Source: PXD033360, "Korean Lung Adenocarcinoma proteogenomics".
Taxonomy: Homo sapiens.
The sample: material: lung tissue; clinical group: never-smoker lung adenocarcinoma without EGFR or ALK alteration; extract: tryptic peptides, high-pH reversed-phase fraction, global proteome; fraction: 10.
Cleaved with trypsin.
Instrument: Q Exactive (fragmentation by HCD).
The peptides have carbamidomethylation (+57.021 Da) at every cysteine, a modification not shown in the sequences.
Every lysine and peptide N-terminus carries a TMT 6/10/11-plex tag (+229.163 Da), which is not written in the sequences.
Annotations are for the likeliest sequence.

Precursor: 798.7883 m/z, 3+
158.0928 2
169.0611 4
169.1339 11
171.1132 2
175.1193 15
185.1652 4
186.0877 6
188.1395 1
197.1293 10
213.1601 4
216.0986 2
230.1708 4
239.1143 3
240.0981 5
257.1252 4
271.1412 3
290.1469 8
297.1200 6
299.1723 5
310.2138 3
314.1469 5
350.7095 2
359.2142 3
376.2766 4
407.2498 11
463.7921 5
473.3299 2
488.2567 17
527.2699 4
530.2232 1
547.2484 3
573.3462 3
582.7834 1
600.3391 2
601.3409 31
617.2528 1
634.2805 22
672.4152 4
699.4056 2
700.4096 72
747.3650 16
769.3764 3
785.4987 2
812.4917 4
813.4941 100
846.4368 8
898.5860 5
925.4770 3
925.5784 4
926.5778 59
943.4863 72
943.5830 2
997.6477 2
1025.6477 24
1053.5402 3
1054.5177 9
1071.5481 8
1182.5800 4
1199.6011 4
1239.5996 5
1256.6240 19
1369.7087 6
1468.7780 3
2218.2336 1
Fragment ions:
175.1193  y1 +R
290.1469  y2 +D
547.2484  y4 +QE
634.2805  y5 +S
747.3650  y6 +I
846.4368  y7 +V
943.4863  y8 +P
1071.5481  y9 +Q
1199.6011  y10 +Q
1256.6240  y11 +G
1369.7087  y12 +L
1468.7780  y13 +V
359.2142  b1 +E
488.2567  b2 +E
601.3409  b3 +L
700.4096  b4 +V
813.4941  b5 +L
926.5778  b6 +L
1025.6477  b7 +V
158.0928  y1-17
530.2232  y4-17
617.2528  y5-17
925.4770  y8-18
1053.5402  y9-18
1054.5177  y9-17
527.2699  y9-18^2
1182.5800  y10-17
1239.5996  y11-17
573.3462  a3
672.4152  a4
785.4987  a5
898.5860  a6
997.6477  a7
169.1339  PV-28 internal
171.1132  LG internal
185.1652  LV-28 internal
186.0877  GQ internal
197.1293  PV internal
213.1601  LV internal
216.0986  SQ internal
257.1252  QQ internal
299.1723  LGQ internal
310.2138  PVI internal
314.1469  GQQ internal
230.1708  whole tag
Suggested sequence: EELVLLVLGQQPVISQEDR
Match probability: 0.99
Other candidates: none found
Formula: C103[13C]4H181N26[15N]O34; Theoretical neutral mass: 2393.3369 Da; Intensity explained: 90%; Cleavages seen: 17 of 18; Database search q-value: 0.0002; Protein match: E3 ubiquitin-protein ligase rififylin (RFFL, Q8WZ73); Protein positions: 127-145; Taxon: Homo sapiens; Neutral mass: 2393.343 Da; Order taken from the database: Q16-E17